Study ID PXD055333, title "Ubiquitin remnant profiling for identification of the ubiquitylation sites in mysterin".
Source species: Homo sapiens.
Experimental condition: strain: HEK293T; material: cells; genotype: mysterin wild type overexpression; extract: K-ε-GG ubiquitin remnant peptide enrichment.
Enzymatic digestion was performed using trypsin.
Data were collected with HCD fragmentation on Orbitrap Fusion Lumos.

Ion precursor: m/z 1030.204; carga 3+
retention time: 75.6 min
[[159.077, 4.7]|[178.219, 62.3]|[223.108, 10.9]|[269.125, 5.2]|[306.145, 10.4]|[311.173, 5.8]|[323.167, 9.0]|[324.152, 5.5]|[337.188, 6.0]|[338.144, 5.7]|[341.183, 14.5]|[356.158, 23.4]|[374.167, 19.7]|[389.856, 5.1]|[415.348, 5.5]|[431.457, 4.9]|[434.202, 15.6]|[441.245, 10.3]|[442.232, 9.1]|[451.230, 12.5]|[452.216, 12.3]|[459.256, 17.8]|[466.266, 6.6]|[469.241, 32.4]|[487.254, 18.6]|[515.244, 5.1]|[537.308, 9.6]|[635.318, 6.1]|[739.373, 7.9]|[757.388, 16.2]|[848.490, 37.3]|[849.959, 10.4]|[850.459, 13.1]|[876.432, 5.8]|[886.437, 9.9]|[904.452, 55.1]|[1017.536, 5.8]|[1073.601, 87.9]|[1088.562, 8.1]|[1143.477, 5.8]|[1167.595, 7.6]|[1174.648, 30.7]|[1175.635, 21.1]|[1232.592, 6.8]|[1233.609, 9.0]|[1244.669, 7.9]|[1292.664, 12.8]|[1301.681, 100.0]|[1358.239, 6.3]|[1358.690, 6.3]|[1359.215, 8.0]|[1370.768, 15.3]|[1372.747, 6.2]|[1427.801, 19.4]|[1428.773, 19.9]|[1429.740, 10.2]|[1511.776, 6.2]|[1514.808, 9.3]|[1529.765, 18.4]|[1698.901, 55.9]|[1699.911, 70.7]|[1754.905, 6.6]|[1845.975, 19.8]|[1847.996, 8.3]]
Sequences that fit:
1. GTQSLPTASASK[+114.0429]FPSSGPVTPQPTALTFAK (prob. 90%)
Intensity explained: 59%
Backbone bonds with an ion: 12 of 29
Protein's organism: Homo sapiens
Measured neutral mass: 3087.590 Da
Stretches of unproven order: G1-T2, Q3-S4, P6-K12, P14-S15, P18-V19, P21-Q22, P23-L26, T27-K30
Matched peaks: b2 at 159.077 | b3-H2O at 269.125 | SGPV internal at 341.183 | b4-H2O at 356.158 | b4 at 374.167 | a5 at 459.256 | y4 at 466.266 | b5-H2O at 469.241 | b5 at 487.254 | PTASAS internal at 515.244 | y10++ at 537.308 | y8 at 848.490 | y17++ at 849.959 | y17++ M+1 at 850.459 | y10 at 1073.601 | y11 at 1174.648 | y25-H2O++ at 1292.664 | y25++ at 1301.681 | y26++ at 1358.239 | y13 at 1370.768 | y14 at 1427.801 | y15 at 1514.808 | y17 at 1698.901 | y17 M+1 at 1699.911 | y18 at 1845.975